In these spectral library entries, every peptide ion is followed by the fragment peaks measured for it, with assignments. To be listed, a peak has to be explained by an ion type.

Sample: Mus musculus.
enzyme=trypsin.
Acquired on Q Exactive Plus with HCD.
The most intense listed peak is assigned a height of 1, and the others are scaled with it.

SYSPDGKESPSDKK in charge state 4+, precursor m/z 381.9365
mz:129.103 ab:1.00 "y1-H2O", mz:129.594 ab:0.04 "y2-NH3^2", mz:130.087 ab:0.19 "y1-NH3", mz:136.076 ab:0.39 "Imm-Y", mz:147.113 ab:0.24 "y1",
mz:223.108 ab:0.85 "a2", mz:251.103 ab:0.10 "b2", mz:275.209 ab:0.17 "y2", mz:287.664 ab:0.06 "y5^2", mz:325.841 ab:0.07 "y9^3",
mz:372.225 ab:0.07 "y3-H2O", mz:396.537 ab:0.13 "y11^3", mz:545.772 ab:0.10 "y10^2", mz:574.319 ab:0.12 "y5", mz:594.300 ab:0.15 "y11^2",
mz:661.349 ab:0.07 "y6"
Probability correct: 99%

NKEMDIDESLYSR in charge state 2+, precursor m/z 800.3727
mz:136.076 ab:0.13 "Imm-Y", mz:175.119 ab:0.32 "y1", mz:225.134 ab:0.11 "b2-H2O", mz:226.119 ab:0.53 "b2-NH3", mz:243.146 ab:0.47 "b2",
mz:262.151 ab:0.09 "y2", mz:354.177 ab:0.23 "b3-H2O", mz:355.163 ab:0.12 "b3-NH3", mz:372.189 ab:0.55 "b3", mz:425.215 ab:0.11 "y3",
mz:503.228 ab:0.13 "b4", mz:618.259 ab:0.12 "b5", mz:625.330 ab:0.19 "y5", mz:731.342 ab:0.09 "b6", mz:743.350 ab:0.12 "y12^2",
mz:754.375 ab:0.38 "y6", mz:791.366 ab:0.06 "prec-H2O^2", mz:791.851 ab:0.14 "prec-NH3^2", mz:869.403 ab:0.41 "y7", mz:982.487 ab:0.39 "y8",
mz:1097.515 ab:0.59 "y9", mz:1228.556 ab:0.94 "y10", mz:1339.582 ab:0.13 "y11-H2O", mz:1357.599 ab:1.00 "y11"
Probability correct: 99%

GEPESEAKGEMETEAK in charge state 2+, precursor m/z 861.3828
mz:129.103 ab:0.22 "y1-H2O", mz:130.086 ab:0.08 "y1-NH3", mz:147.113 ab:0.18 "y1", mz:159.077 ab:0.09 "a2", mz:187.072 ab:0.06 "b2",
mz:199.108 ab:0.11 "internal EP-CO", mz:200.140 ab:0.10 "y2-H2O", mz:217.083 ab:0.09 "internal ES", mz:218.150 ab:0.36 "y2", mz:227.103 ab:0.29 "internal EP",
mz:284.124 ab:0.04 "b3", mz:314.135 ab:0.11 "internal PES", mz:315.167 ab:0.05 "internal KGE", mz:329.183 ab:0.07 "y3-H2O", mz:347.194 ab:0.04 "y3",
mz:413.172 ab:0.03 "b4", mz:443.177 ab:0.11 "internal EPES", mz:448.242 ab:0.15 "y4", mz:500.202 ab:0.03 "b5", mz:514.216 ab:0.10 "internal PESEA",
mz:547.264 ab:0.05 "y10^2", mz:577.284 ab:0.05 "y5", mz:629.246 ab:0.04 "b6", mz:642.312 ab:0.09 "internal PESEAK", mz:655.302 ab:0.17 "y12^2",
mz:708.327 ab:0.07 "y6", mz:759.347 ab:0.08 "y14-H2O^2", mz:759.837 ab:0.05 "y14-NH3^2", mz:768.350 ab:1.00 "y14^2", mz:837.379 ab:0.04 "y7",
mz:852.381 ab:0.07 "prec-H2O^2", mz:876.380 ab:0.05 "y8-H2O", mz:894.391 ab:0.37 "y8", mz:1022.489 ab:0.13 "y9", mz:1093.525 ab:0.19 "y10",
mz:1222.562 ab:0.07 "y11", mz:1274.514 ab:0.04 "b12", mz:1309.592 ab:0.14 "y12", mz:1438.646 ab:0.08 "y13", mz:1504.623 ab:0.07 "b14",
mz:1535.686 ab:0.11 "y14"
Probability correct: 99%

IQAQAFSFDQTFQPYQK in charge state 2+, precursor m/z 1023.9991
mz:200.103 ab:0.29 "internal QA", mz:214.155 ab:0.21 "a2", mz:224.140 ab:0.07 "b2-H2O", mz:225.124 ab:0.09 "b2-NH3", mz:226.118 ab:0.10 "internal QP",
mz:242.150 ab:0.85 "b2", mz:244.094 ab:0.13 "internal DQ", mz:271.142 ab:0.14 "internal AQA", mz:275.172 ab:0.13 "y2", mz:313.188 ab:0.20 "b3",
mz:328.161 ab:0.10 "internal QAQ", mz:389.183 ab:0.19 "internal QPY", mz:512.287 ab:0.10 "b5", mz:535.289 ab:1.00 "y4", mz:646.316 ab:0.15 "y5-NH3",
mz:663.352 ab:0.13 "y5", mz:810.413 ab:0.20 "y6", mz:911.459 ab:0.14 "y7", mz:990.456 ab:0.09 "b9-H2O", mz:1154.546 ab:0.20 "y9",
mz:1301.620 ab:0.22 "y10", mz:1388.652 ab:0.25 "y11", mz:1535.707 ab:0.40 "y12", mz:1606.756 ab:0.23 "y13", mz:1805.867 ab:0.25 "y15"
Probability correct: 90%